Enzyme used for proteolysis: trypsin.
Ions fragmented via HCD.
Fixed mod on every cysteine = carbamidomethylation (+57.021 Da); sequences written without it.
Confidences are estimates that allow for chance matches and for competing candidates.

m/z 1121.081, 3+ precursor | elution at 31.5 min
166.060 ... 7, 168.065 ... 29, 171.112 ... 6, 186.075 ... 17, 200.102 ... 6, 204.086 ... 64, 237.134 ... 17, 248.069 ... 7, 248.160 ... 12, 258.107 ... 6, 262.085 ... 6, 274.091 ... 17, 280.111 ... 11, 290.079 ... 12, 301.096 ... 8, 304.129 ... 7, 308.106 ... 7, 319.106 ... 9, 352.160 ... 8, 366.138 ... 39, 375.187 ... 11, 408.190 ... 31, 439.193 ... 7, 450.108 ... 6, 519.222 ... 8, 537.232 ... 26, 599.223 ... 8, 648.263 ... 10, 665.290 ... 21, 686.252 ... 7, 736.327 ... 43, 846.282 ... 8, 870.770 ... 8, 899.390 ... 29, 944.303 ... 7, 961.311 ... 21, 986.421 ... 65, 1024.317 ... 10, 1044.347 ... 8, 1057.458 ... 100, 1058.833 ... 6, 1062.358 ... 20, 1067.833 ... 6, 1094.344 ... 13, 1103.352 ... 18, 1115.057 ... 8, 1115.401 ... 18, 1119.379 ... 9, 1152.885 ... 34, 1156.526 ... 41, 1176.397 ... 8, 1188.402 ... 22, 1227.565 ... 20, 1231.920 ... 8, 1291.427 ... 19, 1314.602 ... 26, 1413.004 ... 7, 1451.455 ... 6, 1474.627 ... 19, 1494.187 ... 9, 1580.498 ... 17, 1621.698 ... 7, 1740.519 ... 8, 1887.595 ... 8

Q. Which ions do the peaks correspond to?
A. y2 +TK (248.160), y3 +C (408.190), y4 +E (537.232), y5 +Q (665.290), y6 +A (736.327), y7 +Y (899.390), y8 +S (986.421), y9 +A (1057.458), y10 +V (1156.526), y11 +A (1227.565), y12 +S (1314.602), y13 +C (1474.627), y14 +F (1621.698), b2 +VH (237.134), b3 +D (352.160), b4 +S (439.193), b5 +C (599.223), b6 +S (686.252), b7 +C (846.282), b8 +D (961.311), b9 +T (1062.358), b10 +G (1119.379), b11 +G (1176.397), b12 +D (1291.427), b13 +C (1451.455), b14 +E (1580.498), b15 +C (1740.519), b15^2+ (870.770), b16 +F (1887.595), b16^2+ (944.303), b17^2+ +C (1024.317), b18^2+ +S (1067.833), b19^2+ +A (1103.352), b20^2+ +V (1152.885), b21^2+ +A (1188.402), b22^2+ +S (1231.920), b25^2+ +YAQ (1413.004), y4-H2O (519.222), y5-NH3 (648.263), b9-H2O (1044.347), b18-H2O^2+ (1058.833), b19-H2O^2+ (1094.344), parent-NH3^3+ (1115.401), int(AV) (171.112), int(AQ) (200.102), int(SC) (248.069), int(QE) (258.107), int(CT) (262.085), int(CF-CO) (280.111), int(CE) (290.079), int(CSA-H2O) (301.096), int(CF) (308.106), int(CSA) (319.106), int(CEC) (450.108)

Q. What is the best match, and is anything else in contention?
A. VHDSCSCDTGGDCECFCSAVASYAQECTK
Chance of being right: 0.99

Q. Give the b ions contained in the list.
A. b2, b3, b4, b5, b6, b7, b8, b9, b10, b11, b12, b13, b14, b15, b16, b17, b18, b19, b20, b21, b22 and b25.

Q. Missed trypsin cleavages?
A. Missed sites: 0.